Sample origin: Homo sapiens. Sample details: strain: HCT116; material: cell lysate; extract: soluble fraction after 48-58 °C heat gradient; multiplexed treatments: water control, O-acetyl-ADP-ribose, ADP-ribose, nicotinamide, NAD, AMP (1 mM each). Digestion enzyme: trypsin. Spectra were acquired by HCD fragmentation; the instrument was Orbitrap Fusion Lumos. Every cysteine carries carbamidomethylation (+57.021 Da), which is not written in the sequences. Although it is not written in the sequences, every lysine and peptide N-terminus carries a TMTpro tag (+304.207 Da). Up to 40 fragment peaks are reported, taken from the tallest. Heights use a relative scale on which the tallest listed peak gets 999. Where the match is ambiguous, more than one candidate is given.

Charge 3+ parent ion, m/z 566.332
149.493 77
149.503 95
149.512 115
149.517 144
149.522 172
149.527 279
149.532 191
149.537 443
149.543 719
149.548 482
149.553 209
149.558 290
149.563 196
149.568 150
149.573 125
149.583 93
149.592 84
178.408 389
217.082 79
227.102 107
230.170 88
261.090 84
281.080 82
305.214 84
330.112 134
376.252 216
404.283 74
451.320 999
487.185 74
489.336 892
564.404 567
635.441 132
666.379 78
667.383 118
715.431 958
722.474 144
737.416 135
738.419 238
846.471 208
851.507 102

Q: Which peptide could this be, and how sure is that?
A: {"AIPEMESAIK": 0.99}

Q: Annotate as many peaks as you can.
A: int(ES) (217.08) | int(PE) (227.10) | int(EM) (261.09) | intact tag (305.21) | b1 (376.25) | y1 (451.32) | int(PEME) (487.19) | b2 (489.34) | y2 (564.40) | y3 (635.44) | b4 (715.43) | y4 (722.47) | b5 (846.47)

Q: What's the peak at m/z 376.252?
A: The ion at m/z 376.252 is b1, corresponding to the first residue (A), charge 1+.

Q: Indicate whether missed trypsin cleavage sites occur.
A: None were missed.

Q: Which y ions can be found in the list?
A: y1, y2, y3 and y4.

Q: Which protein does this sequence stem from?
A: Activating signal cointegrator 1 complex subunit 2 (ASCC2, Q9H1I8), residues 286 to 295.